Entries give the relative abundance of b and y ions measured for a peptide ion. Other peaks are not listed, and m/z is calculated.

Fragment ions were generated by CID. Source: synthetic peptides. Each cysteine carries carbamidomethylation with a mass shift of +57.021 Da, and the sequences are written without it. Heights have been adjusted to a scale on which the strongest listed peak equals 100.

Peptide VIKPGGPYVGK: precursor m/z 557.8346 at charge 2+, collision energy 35
204.134 ... 1 [y2]
213.160 ... 2 [b2]
248.168 ... 1 [b5++]
276.679 ... 1 [b6++]
282.163 ... 1 [y5++]
303.203 ... 1 [y3]
339.184 ... 1 [y7++]
341.255 ... 2 [b3]
387.711 ... 1 [y8++]
406.737 ... 1 [b8++]
438.307 ... 1 [b4]
451.758 ... 55 [y9++]
456.271 ... 1 [b9++]
466.266 ... 1 [y4]
484.782 ... 1 [b10++]
495.329 ... 1 [b5]
508.300 ... 3 [y10++]
552.350 ... 1 [b6]
563.319 ... 1 [y5]
620.340 ... 1 [y6]
649.403 ... 1 [b7]
677.362 ... 2 [y7]
774.414 ... 100 [y8]
812.466 ... 1 [b8]
902.509 ... 10 [y9]
911.535 ... 3 [b9]
968.556 ... 1 [b10]
1015.594 ... 1 [y10]

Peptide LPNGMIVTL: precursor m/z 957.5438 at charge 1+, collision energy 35
325.187 ... 2 [b3]
332.218 ... 1 [y3]
382.208 ... 4 [b4]
445.302 ... 1 [y4]
513.249 ... 27 [b5]
576.343 ... 1 [y5]
626.333 ... 70 [b6]
633.364 ... 1 [y6]
725.401 ... 100 [b7]
747.407 ... 3 [y7]
826.449 ... 40 [b8]
844.460 ... 15 [y8]

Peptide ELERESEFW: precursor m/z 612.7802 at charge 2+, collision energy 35
205.097 ... 45 [y1]
243.134 ... 2 [b2]
329.164 ... 1 [b5++]
352.166 ... 100 [y2]
372.177 ... 1 [b3]
427.196 ... 1 [y6++]
481.208 ... 9 [y3]
491.717 ... 1 [y7++]
510.735 ... 14 [b8++]
528.278 ... 5 [b4]
548.259 ... 3 [y8++]
568.240 ... 8 [y4]
657.320 ... 4 [b5]
697.283 ... 3 [y5]
744.352 ... 10 [b6]
853.384 ... 7 [y6]
873.395 ... 64 [b7]
982.427 ... 9 [y7]
1020.463 ... 84 [b8]
1095.510 ... 1 [y8]

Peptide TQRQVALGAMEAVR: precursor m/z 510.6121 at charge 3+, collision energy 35
173.116 ... 4 [y3++]
175.119 ... 14 [y1]
193.611 ... 1 [b3++]
230.114 ... 5 [b2]
274.187 ... 18 [y2]
303.157 ... 18 [y5++]
307.174 ... 7 [b5++]
338.676 ... 9 [y6++]
342.693 ... 24 [b6++]
345.224 ... 31 [y3]
367.187 ... 13 [y7++]
386.215 ... 11 [b3]
399.235 ... 68 [b7++]
423.729 ... 45 [y8++]
427.746 ... 39 [b8++]
459.247 ... 13 [y9++]
463.264 ... 93 [b9++]
474.267 ... 76 [y4]
514.273 ... 2 [b4]
528.785 ... 46 [b10++]
593.306 ... 46 [b11++]
605.308 ... 78 [y5]
613.342 ... 24 [b5]
628.824 ... 36 [b12++]
650.861 ... 40 [y12++]
676.345 ... 32 [y6]
678.359 ... 27 [b13++]
684.379 ... 33 [b6]
714.891 ... 10 [y13++]
733.366 ... 100 [y7]
797.463 ... 13 [b7]
846.450 ... 23 [y8]
854.484 ... 8 [b8]
917.487 ... 4 [y9]
925.521 ... 10 [b9]
1056.562 ... 1 [b10]
1256.642 ... 1 [b12]

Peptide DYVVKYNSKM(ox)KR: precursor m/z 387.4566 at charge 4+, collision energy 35
152.111 ... 1 [y2++]
175.119 ... 1 [y1]
225.628 ... 1 [y3++]
260.478 ... 1 [y6+++]
279.098 ... 8 [b2]
289.676 ... 1 [y4++]
303.168 ... 1 [b5++]
303.214 ... 1 [y2]
314.832 ... 1 [y7+++]
333.192 ... 1 [y5++]
357.531 ... 2 [y8+++]
378.166 ... 2 [b3]
390.553 ... 3 [y9+++]
423.576 ... 100 [y10+++]
441.721 ... 1 [b7++]
450.249 ... 1 [y3]
458.236 ... 1 [b11+++]
471.745 ... 3 [y7++]
477.931 ... 1 [y11+++]
485.237 ... 1 [b8++]
535.792 ... 3 [y8++]
549.285 ... 1 [b9++]
578.344 ... 1 [y4]
585.327 ... 1 [y9++]
605.329 ... 1 [b5]
622.803 ... 1 [b10++]
665.376 ... 1 [y5]
768.393 ... 1 [b6]
779.419 ... 1 [y6]
882.436 ... 1 [b7]
942.483 ... 1 [y7]

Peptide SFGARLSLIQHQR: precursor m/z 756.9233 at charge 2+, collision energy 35
235.108 ... 5 [b2]
292.129 ... 16 [b3]
303.178 ... 20 [y2]
360.195 ... 2 [b7++]
363.166 ... 8 [b4]
440.236 ... 38 [y3]
441.251 ... 8 [y7++]
473.279 ... 5 [b9++]
519.267 ... 43 [b5]
537.309 ... 5 [b10++]
568.295 ... 63 [y4]
575.844 ... 8 [y9++]
605.838 ... 27 [b11++]
611.362 ... 25 [y10++]
632.352 ... 19 [b6]
639.873 ... 15 [y11++]
669.867 ... 83 [b12++]
681.379 ... 43 [y5]
713.407 ... 39 [y12++]
719.383 ... 19 [b7]
794.463 ... 37 [y6]
832.468 ... 24 [b8]
881.495 ... 94 [y7]
945.552 ... 61 [b9]
994.579 ... 100 [y8]
1073.610 ... 98 [b10]
1150.680 ... 3 [y9]
1210.669 ... 47 [b11]
1221.717 ... 1 [y10]
1278.739 ... 1 [y11]
1338.728 ... 69 [b12]